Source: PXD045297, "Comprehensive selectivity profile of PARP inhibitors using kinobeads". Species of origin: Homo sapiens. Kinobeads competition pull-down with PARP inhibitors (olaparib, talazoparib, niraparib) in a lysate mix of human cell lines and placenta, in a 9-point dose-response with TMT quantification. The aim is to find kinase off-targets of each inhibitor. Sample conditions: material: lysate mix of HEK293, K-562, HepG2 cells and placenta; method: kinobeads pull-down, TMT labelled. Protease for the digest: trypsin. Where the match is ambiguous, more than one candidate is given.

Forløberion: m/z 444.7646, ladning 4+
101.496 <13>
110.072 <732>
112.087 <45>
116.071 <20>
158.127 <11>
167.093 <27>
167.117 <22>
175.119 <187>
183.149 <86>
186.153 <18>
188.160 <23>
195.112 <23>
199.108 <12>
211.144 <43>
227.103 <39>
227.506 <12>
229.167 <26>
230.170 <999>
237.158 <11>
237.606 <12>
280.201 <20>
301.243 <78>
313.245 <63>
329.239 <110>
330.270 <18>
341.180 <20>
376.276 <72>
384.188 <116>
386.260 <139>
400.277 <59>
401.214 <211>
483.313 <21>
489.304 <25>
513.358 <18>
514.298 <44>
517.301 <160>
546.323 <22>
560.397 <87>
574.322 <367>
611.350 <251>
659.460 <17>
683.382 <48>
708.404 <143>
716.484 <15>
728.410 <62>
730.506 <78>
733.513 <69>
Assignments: 110.07 -> immonium H, 112.09 -> immonium R-NH3, 167.12 -> internal-PP-CO, 175.12 -> y1, 183.15 -> internal-PI-CO, 195.11 -> internal-PP, 199.11 -> internal-PE-CO, 211.14 -> internal-PI, 227.10 -> internal-PE, 230.17 -> tag ion, 301.24 -> a1, 329.24 -> b1, 384.19 -> y3-NH3, 386.26 -> b2, 401.21 -> y3, 489.30 -> a3, 514.30 -> y4, 517.30 -> b3, 546.32 -> a4, 574.32 -> b4, 611.35 -> y5, 683.38 -> internal-MGHK[TMT6plex], 708.40 -> y6
Proposed peptide: [TMT6plex]-VGMGHK[TMT6plex]PPIPER - very strong, 99%
Modifications: a TMT 6/10/11-plex tag on the N-terminus and a TMT 6/10/11-plex tag on K6 | Formula: C74[13C]8H136N20[15N]2O19S | Precursor error: +0.6 ppm | Matched intensity: 83% | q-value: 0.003 | Organism: Homo sapiens | Neutral mass: 1775.029 Da | Order not fixed by the main ion series: H5-K6, P10-E11